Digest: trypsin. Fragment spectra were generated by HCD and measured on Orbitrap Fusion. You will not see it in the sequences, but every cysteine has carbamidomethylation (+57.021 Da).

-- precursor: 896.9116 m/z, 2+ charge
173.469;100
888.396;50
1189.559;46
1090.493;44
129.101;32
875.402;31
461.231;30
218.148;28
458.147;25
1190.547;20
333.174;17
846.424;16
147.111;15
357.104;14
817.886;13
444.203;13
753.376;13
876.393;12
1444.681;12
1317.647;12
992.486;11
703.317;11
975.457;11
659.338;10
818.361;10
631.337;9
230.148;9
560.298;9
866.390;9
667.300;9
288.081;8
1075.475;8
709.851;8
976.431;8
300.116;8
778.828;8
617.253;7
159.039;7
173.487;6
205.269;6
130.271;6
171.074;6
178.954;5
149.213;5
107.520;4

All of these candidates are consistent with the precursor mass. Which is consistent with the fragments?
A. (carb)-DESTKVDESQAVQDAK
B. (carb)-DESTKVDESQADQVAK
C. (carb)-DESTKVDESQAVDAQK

Answer A: (carb)-DESTKVDESQAVQDAK. Looking at matched b and y ions, we get 19 for A, 17 for B and 17 for C.

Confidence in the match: 90%
What each peak is:
ion	m/z
y1-H2O	129.101
y1	147.111
b1	159.039
y2	218.148
int(TK)	230.148
b2	288.081
y3	333.174
b3-H2O	357.104
y4-NH3	444.203
b4-H2O	458.147
y4	461.231
y5	560.298
b11²⁺	617.253
y6	631.337
y12²⁺	659.338
b6	703.317
y13²⁺	709.851
y14²⁺	753.376
y15²⁺	817.886
b7	818.361
y8	846.424
prec-NH3²⁺	888.396
y9	975.457
y10	1090.493
y11	1189.559
y12	1317.647